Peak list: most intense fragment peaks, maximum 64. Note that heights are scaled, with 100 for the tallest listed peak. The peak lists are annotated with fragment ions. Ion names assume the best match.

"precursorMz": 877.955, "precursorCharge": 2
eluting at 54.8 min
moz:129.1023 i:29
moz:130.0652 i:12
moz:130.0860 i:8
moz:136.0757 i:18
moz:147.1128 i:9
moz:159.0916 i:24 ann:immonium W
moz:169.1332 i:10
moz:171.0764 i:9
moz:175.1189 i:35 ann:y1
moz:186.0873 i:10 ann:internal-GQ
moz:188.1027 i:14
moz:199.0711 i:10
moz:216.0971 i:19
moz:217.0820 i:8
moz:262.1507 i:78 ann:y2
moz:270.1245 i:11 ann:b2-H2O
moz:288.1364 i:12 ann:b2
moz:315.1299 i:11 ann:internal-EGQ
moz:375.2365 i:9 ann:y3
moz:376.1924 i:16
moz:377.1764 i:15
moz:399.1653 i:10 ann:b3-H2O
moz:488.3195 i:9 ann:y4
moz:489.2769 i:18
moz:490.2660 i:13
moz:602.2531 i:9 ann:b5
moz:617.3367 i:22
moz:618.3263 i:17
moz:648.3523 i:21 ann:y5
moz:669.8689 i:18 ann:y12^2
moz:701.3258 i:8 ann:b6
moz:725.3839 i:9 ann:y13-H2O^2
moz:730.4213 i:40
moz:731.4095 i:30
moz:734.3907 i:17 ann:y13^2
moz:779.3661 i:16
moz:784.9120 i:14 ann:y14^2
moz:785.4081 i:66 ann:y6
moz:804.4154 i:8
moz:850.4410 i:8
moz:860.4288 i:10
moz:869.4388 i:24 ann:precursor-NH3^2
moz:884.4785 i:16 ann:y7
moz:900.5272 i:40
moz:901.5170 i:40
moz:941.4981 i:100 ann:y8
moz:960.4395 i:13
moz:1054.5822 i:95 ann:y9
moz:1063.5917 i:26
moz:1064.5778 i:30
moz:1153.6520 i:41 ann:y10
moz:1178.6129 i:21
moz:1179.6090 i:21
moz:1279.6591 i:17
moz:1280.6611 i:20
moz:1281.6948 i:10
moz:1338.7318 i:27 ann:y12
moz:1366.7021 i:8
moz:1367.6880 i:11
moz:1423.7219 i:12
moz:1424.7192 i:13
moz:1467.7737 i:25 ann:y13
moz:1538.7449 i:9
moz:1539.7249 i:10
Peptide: WTEGQVLGVHC(+57.02)LISR
Assignment confidence: 99%
Runners-up: none found
Mods: carbamidomethylation on C11; Theoretical neutral mass: 1753.8934 Da; Backbone bonds with an ion: 13 of 14; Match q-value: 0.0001; Neutral mass: 1753.895 Da; Stretches of unproven order: G4-Q5
Probably mixed in: NTDGSTDYGILQINSR/2 at m/z 877.42, with b2 216.0971, y3 376.1924, y4 489.2769, y5 617.3367, y6 730.4213, y8 900.5272, y9 1063.5917, y10 1178.6129, y11 1279.6591, y12 1366.7021, y13 1423.7219, y14 1538.7449

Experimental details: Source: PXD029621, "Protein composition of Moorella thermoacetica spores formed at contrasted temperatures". The sample under study is from Moorella thermoacetica ATCC 39073. Sample details: strain: ATCC 39073; material: spores; treatment: sporulation at 55 °C; medium: meat liver agar; extract: total spore protein extract. Cleaved with trypsin. Note that the data were acquired on Exactive Plus with HCD fragmentation.